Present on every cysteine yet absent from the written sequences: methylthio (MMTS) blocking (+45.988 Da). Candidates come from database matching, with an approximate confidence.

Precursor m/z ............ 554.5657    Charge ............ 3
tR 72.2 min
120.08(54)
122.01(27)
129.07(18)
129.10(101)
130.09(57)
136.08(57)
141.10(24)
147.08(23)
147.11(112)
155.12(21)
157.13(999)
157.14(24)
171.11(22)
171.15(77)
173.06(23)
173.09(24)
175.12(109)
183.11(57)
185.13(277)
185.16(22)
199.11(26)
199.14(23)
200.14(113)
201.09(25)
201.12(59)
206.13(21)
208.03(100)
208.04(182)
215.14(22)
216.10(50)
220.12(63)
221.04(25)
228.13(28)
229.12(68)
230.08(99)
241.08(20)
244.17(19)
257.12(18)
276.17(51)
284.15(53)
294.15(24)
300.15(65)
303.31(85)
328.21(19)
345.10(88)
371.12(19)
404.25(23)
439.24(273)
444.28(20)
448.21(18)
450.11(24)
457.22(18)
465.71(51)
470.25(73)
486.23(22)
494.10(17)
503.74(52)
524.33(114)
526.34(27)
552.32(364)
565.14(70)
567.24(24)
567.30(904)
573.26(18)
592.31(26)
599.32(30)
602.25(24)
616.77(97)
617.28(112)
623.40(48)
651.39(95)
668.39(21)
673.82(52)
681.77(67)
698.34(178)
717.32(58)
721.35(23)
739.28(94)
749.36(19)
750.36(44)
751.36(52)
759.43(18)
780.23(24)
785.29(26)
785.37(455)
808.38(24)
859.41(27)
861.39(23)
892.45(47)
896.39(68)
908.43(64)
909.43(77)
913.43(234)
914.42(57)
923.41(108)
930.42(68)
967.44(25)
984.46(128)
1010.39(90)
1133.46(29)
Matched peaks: 157.13 is a2, 173.06 is DG internal, 175.12 is y1, 185.13 is b2, 201.12 is LD-CO internal, 216.10 is QS internal, 221.04 is CA internal, 229.12 is LD internal, 230.08 is DGG internal, 276.17 is y2, 284.15 is y5++, 300.15 is b3, 345.10 is DGGD internal, 448.21 is y8-H2O++, 457.22 is y8++, 470.25 is y4, 567.30 is y5, 681.77 is y13++, 698.34 is y6, 739.28 is y14++, 785.37 is y7, 896.39 is y8-NH3, 913.43 is y8, 967.44 is y9-NH3, 984.46 is y9, 1133.46 is y10
Potential peptides: {"ALDGGDCAQSMPGHTR": "99%"}
Formula: C64H104N22O24S3
Monoisotopic mass: 1660.6756 Da
Error: -0.2 ppm
Backbone bonds with an ion: 11 of 15
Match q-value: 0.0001
Source protein: BCL-6 corepressor (Bcor, Q8CGN4)
Residues whose order the peaks leave open: A1-L2, G4-D6, G13-H14

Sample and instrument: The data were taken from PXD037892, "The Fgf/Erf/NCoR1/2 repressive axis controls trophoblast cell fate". The sample derives from Mus musculus. Recorded for this sample: strain: TSGFP trophoblast stem cell line; material: trophoblast stem cells; genotype: Tbl1x-3xFlag overexpression; treatment: PD0325901; dose: 3 µM; extract: anti-FLAG co-immunoprecipitation of nuclear extract, on-bead digest; method: Q Exactive HF. The protease used was trypsin. Fragmentation: HCD.